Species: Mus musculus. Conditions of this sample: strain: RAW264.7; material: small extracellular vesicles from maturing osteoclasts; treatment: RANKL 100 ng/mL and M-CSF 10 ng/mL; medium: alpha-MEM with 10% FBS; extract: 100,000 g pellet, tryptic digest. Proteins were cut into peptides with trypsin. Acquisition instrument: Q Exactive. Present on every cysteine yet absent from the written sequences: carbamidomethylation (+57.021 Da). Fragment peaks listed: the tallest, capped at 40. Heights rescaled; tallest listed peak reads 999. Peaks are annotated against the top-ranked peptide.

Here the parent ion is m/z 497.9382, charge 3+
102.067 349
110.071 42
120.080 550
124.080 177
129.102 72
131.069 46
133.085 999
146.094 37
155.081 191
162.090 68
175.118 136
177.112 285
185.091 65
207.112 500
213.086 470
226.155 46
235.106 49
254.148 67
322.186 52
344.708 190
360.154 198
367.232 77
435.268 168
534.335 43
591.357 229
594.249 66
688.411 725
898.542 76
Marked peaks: F immonium = 120.08, int(PG) = 155.08, y1 = 175.12, int(PD-CO) = 185.09, a2 = 207.11, int(PD) = 213.09, b2 = 235.11, int(PGV) = 254.15, y2 = 322.19, y6++ = 344.71, int(FPD) = 360.15, int(IPGV) = 367.23, y3 = 435.27, y4 = 534.34, y5 = 591.36, b5 = 594.25, y6 = 688.41, y8 = 898.54
Putative peptide: SFPDFPIPGVLFR (99%)
Modified residues: none
Chemical formula: C74H106N16O17
Calculated monoisotopic mass: 1490.7922 Da
Protein: Adenine phosphoribosyltransferase (Aprt, P08030)
Protein positions: 15-27
Protein's organism: Mus musculus